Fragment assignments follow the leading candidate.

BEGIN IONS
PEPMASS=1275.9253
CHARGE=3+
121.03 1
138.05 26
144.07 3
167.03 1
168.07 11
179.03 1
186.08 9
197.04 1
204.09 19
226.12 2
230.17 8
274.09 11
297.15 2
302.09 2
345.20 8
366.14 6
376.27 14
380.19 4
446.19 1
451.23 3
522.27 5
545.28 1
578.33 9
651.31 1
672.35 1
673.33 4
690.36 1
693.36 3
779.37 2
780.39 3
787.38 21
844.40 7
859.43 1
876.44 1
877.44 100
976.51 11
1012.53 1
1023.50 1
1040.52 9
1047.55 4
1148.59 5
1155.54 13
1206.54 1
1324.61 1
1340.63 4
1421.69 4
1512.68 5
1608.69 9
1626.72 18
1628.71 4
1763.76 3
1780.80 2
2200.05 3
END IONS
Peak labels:
376.27 → y1 +K[TMT6plex]
578.33 → y3 +SD
693.36 → y4 +D
780.39 → y5 +S
877.44 → y6 +P
976.51 → y7 +V
1047.55 → y8 +A
1148.59 → y9 +T
1421.69 → y12 +GTD
1023.50 → y18^2
2200.05 → y20 +PG
345.20 → b1 +[TMT6plex]-N[Deamidated]
545.28 → b3 +AE
673.33 → b4 +Q
787.38 → b5 +N
844.40 → b6 +G
1040.52 → b8 +PV
1155.54 → b9 +D
1340.63 → b11 +GQ
1512.68 → b13 +GD
1626.72 → b14 +N
1780.80 → b16 +PG
859.43 → y6-H2O
1206.54 → y22-NH3^2
1763.76 → b16-NH3
1012.53 → a8
226.12 → int. PQ
297.15 → int. PQA
380.19 → int. PGPQ
451.23 → int. PGPQA
522.27 → int. PGPQAA
230.17 → intact tag
Proposed peptide: [TMT6plex]-N[Deamidated]AEQNGPVDGQGDNPGPQAAEQGTDTAVPSDSDK[TMT6plex] (0.98)
Elemental formula: C150[13C]8H247N43[15N]2O65; Theoretical neutral mass: 3824.7615 Da; Error: -1.9 ppm; Share of listed intensity explained: 71%; Cleavages seen: 20 of 33; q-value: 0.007; From protein: Heat shock 70 kDa protein 4 (HSPA4, P34932); Neutral mass: 3824.754 Da; Order not fixed by the main ion series: A2-E3, P7-V8, G10-Q11, G12-D13, P15-G16, P17-Q22, G23-D25, S32-D33

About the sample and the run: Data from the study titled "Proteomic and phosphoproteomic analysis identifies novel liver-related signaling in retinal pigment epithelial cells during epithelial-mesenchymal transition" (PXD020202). Taxon: Homo sapiens. Experimental condition: strain: hiPSC-derived retinal pigment epithelium (from IMR-90 fibroblast iPSCs); material: cells. The protein sample was treated with trypsin for digestion. Acquired on Q Exactive. Multiply charged fragments may be listed at their singly charged m/z, since the data were charge-deconvoluted.